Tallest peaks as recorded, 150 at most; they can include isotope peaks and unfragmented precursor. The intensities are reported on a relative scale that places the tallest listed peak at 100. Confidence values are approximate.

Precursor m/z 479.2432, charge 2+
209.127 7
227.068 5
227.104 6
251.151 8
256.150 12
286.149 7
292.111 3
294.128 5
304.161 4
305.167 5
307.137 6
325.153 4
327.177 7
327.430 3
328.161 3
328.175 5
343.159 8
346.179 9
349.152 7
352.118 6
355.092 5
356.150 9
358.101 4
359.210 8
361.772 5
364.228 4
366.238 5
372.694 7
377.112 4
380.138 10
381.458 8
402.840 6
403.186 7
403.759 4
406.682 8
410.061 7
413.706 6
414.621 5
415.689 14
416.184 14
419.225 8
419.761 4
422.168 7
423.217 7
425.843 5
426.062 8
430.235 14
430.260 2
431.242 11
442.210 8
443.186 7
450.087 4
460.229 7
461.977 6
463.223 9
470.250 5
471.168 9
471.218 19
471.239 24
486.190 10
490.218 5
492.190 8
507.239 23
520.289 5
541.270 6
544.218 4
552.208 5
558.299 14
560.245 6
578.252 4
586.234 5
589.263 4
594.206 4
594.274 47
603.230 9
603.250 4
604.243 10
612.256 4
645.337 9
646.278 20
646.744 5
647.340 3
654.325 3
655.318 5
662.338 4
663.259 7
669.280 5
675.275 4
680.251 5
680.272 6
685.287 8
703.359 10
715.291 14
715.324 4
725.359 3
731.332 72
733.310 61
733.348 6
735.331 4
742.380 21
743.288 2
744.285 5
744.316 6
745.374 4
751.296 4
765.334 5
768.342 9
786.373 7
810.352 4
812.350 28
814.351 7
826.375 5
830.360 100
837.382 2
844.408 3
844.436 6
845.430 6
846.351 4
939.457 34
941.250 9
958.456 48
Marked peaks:
y3: 359.210
y4: 430.235
y5: 558.299
y6: 645.337
y7: 742.380
y5-NH3: 541.270
y7-NH3: 725.359
b7-NH3: 669.280
Best hit: QSPSQASPR - probable, 90%
PTMs: none; Molecular formula: C38H64N14O15; Explained intensity: 7%; Cleavages seen: 5 of 8; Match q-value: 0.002; Organism: Caulobacter vibrioides

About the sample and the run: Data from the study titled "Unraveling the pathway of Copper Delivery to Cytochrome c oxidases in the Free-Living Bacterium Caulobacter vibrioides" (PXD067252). Organism of origin: Caulobacter vibrioides NA1000. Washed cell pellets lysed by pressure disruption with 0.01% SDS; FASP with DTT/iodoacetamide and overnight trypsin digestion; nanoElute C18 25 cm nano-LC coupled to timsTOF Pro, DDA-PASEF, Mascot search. Experimental condition: strain: NA1000; material: whole cells. The protein sample was treated with trypsin for digestion. MS used: timsTOF Pro.